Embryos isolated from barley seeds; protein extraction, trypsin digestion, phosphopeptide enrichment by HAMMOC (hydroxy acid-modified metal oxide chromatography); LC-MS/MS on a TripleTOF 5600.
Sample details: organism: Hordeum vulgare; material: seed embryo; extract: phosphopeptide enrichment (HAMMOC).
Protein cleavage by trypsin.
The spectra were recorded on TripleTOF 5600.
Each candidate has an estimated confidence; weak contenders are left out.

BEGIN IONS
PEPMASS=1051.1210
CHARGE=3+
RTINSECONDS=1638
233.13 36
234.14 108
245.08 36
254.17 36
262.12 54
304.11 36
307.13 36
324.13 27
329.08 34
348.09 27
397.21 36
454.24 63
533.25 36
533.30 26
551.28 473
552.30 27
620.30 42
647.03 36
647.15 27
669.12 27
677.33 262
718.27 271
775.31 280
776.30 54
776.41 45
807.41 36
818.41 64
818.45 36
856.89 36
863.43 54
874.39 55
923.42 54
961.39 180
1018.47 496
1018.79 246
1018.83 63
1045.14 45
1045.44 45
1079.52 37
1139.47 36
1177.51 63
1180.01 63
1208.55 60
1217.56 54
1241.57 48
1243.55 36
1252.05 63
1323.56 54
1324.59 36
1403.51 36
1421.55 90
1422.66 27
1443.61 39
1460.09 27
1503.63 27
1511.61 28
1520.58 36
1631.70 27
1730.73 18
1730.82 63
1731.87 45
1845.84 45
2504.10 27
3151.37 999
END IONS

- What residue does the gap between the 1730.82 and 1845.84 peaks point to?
  They sit 115.02 apart, and that matches aspartate (D) (residue mass 115.03).

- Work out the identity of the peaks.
  y2 +SK: 234.14
y3 +Y: 397.21
y4 +G: 454.24
y5 +P: 551.28
y6 +S(+79.97): 718.27
y7 +G: 775.31
y8 +V: 874.39
y9 +S: 961.39
y13: 1421.55
b2 +FN: 262.12
b7: 818.41
b10 +PYY: 1241.57
b15: 1730.82
b16 +D: 1845.84
b16++: 923.42
b22++: 1217.56
y6-H3PO4: 620.30
y7-H3PO4: 677.33
y9-H3PO4: 863.43
y12-H3PO4: 1208.55
y13-H3PO4: 1323.56
y14-H3PO4: 1422.66
b15-H2O++: 856.89
b21-H2O++: 1180.01
b23-H3PO4++: 1252.05
precursor-H3PO4+++: 1018.47
precursor-NH3+++: 1045.44
precursor: 3151.37
int DST: 304.11

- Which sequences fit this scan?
  FNATVERPYYDSTSVDESESVGS(+79.97)PGYSK, probability 0.99

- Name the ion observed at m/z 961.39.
  mz=961.39; ion=y9; description=the last 9 residues (SVGSPGYSK), charge 1+